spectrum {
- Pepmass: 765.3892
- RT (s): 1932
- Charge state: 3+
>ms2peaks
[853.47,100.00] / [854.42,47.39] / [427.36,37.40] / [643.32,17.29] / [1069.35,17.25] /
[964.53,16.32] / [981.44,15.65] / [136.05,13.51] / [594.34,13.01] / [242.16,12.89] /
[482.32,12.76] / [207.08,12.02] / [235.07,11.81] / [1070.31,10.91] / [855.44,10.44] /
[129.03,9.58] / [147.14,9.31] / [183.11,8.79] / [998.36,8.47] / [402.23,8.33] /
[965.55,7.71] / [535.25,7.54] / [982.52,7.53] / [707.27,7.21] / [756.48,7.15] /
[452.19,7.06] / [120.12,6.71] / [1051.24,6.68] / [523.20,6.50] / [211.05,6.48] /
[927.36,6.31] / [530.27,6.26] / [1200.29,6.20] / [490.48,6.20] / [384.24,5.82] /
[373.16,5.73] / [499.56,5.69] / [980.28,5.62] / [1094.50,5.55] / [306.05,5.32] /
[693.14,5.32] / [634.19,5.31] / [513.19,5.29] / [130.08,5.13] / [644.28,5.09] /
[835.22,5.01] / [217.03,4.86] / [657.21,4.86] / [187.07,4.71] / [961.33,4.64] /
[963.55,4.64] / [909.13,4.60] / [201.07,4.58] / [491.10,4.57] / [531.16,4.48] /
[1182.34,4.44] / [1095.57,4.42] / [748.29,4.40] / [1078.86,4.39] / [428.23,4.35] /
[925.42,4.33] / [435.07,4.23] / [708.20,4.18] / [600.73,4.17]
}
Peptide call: AYAEGC(cam)TSSAAMLQPILQAAIK - confident, 99%
Monoisotopic mass: 2293.1446 Da; Precursor mass error: +0.5 ppm; Share of listed intensity explained: 69%; Cleavages seen: 14 of 21; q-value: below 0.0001; Source protein: Activator protein 4 (crp, Q9V406); Protein positions: 395-416; Observed mass: 2293.146 Da; Stretches of unproven order: A1-Y2, G5-S9, A19-I21
Assignments: {"y1-H2O+": 129.03, "immonium Y": 136.05, "y1+": 147.14, "a2+": 207.08, "b2-H2O+": 217.03, "b2+": 235.07, "y2-H2O+": 242.16, "b3+": 306.05, "y4-H2O+": 384.24, "y4+": 402.23, "y8++": 427.36, "b4+": 435.07, "y5+": 530.27, "b11++": 535.25, "b12++": 600.73, "b6-H2O+": 634.19, "y6+": 643.32, "y6+ 13C": 644.28, "b13++": 657.21, "y7+": 756.48, "y8+": 853.47, "y8+ 13C": 854.42, "b9+": 927.36, "y9-H2O+": 963.55, "y9-NH3+": 964.53, "y9-NH3+ 13C": 965.55, "b10-H2O+": 980.28, "y9+": 981.44, "b10+": 998.36, "b11+": 1069.35, "b11+ 13C": 1070.31, "b12+": 1200.29}

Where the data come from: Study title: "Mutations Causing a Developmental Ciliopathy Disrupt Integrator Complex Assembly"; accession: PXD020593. The study's record names Drosophila melanogaster and Homo sapiens. The sample: strain: S2. Protein digestion was performed with trypsin. The instrument used was Orbitrap Fusion. Fragment masses are of low resolution, good to about 0.5 m/z.